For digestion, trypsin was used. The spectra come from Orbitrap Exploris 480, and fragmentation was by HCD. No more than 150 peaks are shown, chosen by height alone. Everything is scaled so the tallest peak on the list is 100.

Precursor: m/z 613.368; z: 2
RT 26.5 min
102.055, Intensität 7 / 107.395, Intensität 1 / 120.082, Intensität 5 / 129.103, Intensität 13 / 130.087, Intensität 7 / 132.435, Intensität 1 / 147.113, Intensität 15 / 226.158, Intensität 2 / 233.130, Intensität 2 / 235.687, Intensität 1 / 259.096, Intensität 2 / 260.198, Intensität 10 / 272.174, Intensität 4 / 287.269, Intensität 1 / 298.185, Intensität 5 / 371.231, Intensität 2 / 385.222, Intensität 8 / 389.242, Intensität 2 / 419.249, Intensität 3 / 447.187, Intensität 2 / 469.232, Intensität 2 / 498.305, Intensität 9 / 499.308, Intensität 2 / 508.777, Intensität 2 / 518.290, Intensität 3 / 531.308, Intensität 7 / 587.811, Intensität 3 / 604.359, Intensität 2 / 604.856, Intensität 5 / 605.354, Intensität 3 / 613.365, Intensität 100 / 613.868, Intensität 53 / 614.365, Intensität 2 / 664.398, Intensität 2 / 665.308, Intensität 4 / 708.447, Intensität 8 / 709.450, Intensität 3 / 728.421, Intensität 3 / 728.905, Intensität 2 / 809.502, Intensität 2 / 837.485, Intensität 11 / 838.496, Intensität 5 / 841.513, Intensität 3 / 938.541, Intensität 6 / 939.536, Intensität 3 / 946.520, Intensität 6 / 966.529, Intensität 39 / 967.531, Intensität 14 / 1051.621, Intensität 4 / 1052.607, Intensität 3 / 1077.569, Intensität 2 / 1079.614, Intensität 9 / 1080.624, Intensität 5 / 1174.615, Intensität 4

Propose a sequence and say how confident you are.
* RLDIPLEEIK [0.99]

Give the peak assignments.
102.055 [immonium E] | 129.103 [y1-H2O] | 130.087 [y1-NH3] | 147.113 [y1] | 259.096 [int EE] | 260.198 [y2] | 298.185 [b5 2+] | 371.231 [y3-H2O] | 385.222 [b3] | 389.242 [y3] | 419.249 [b7 2+] | 469.232 [int PLEE] | 498.305 [b4] | 499.308 [b4 iso1] | 518.290 [y4] | 531.308 [b9-H2O 2+] | 604.359 [parent-H2O 2+] | 604.856 [parent-NH3 2+] | 605.354 [parent-NH3 2+ iso1] | 613.365 [parent 2+] | 613.868 [parent 2+ iso1] | 614.365 [parent 2+ iso2] | 708.447 [b6] | 709.450 [b6 iso1] | 728.421 [y6] | 837.485 [b7] | 838.496 [b7 iso1] | 841.513 [y7] | 938.541 [a8] | 966.529 [b8] | 967.531 [b8 iso1] | 1051.621 [y9-H2O] | 1052.607 [y9-NH3] | 1079.614 [b9] | 1080.624 [b9 iso1]

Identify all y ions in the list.
y1, y2, y3, y4, y6 and y7.